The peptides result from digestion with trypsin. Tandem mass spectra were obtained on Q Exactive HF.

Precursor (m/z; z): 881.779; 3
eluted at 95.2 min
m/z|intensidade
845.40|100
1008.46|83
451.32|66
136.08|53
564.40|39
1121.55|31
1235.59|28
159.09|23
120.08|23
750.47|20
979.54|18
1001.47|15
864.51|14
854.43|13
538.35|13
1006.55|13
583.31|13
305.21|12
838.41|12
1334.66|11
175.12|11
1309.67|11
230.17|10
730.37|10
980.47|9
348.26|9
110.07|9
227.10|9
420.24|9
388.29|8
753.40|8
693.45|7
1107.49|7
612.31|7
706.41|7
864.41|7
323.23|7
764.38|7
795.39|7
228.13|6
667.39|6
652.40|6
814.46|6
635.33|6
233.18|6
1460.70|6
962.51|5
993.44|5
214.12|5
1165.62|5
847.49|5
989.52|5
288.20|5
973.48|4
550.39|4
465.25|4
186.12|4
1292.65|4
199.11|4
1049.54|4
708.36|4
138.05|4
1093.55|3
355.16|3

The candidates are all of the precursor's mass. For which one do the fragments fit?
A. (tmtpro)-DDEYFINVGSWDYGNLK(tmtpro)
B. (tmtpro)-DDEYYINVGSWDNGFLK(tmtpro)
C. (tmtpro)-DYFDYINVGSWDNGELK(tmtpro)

Option: C; peptide: (tmtpro)-DYFDYINVGSWDNGELK(tmtpro).

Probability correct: 0.99
Peak assignments: 120.08 immonium F, 136.08 immonium Y, 159.09 immonium W, 186.12 internal NV-CO, 214.12 internal NV, 228.13 internal IN, 305.21 whole tag, 420.24 b1, 451.32 y1, 564.40 y2, 583.31 b2, 693.45 y3, 730.37 b3, 750.47 y4, 845.40 b4, 847.49 y5-NH3, 864.51 y5, 962.51 y6-NH3, 979.54 y6, 980.47 a5, 1008.46 b5, 1093.55 a6, 1121.55 b6, 1165.62 y7, 1235.59 b7, 1292.65 y9-NH3, 1309.67 y9, 1334.66 b8, 1460.70 b10-H2O